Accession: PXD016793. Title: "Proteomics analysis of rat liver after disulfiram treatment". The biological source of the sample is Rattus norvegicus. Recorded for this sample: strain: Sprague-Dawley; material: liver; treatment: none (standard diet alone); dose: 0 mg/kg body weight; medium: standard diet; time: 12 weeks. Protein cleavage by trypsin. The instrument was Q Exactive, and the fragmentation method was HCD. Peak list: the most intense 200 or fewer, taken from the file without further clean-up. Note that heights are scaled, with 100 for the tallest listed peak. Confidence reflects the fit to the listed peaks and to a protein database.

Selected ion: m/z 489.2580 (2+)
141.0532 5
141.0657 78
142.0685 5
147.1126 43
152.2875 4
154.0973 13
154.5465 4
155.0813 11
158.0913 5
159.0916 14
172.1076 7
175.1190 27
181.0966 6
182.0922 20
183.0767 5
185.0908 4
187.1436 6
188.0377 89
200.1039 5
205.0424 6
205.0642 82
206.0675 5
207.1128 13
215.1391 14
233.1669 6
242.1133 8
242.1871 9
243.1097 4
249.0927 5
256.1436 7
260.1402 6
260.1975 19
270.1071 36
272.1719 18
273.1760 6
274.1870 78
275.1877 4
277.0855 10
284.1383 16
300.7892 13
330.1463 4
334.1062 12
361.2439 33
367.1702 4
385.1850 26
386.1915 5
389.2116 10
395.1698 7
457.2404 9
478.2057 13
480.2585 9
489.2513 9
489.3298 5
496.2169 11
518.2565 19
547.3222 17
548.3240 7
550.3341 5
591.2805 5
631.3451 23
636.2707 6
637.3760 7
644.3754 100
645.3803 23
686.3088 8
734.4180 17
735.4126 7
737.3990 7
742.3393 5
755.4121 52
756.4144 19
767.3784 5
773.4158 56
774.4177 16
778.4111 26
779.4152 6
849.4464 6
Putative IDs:
#1 QAFLEDVR [99%]
Monoisotopic mass: 976.4978 Da | Intensity explained: 19% | Bonds covered: 7 of 7 | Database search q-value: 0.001
Ion assignments: 175.1190 y1 | 274.1870 y2 | 389.2116 y3 | 518.2565 y4 | 631.3451 y5 | 778.4111 y6 | 849.4464 y7 | 200.1039 b2 | 158.0913 y1-NH3 | 182.0922 b2-H2O | 183.0767 b2-NH3 | 330.1463 b3-NH3 | 686.3088 b6-H2O | 172.1076 a2 | 275.1877 y2 13C | 779.4152 y6 13C
Further peaks fit a co-eluting peptide: GM[+15.9949]EPWTLK [z=2] - 147.1126 y1 | 205.0642 b2 | 260.1975 y2 | 334.1062 b3 | 361.2439 y3 | 547.3222 y4 | 644.3754 y5 | 773.4158 y6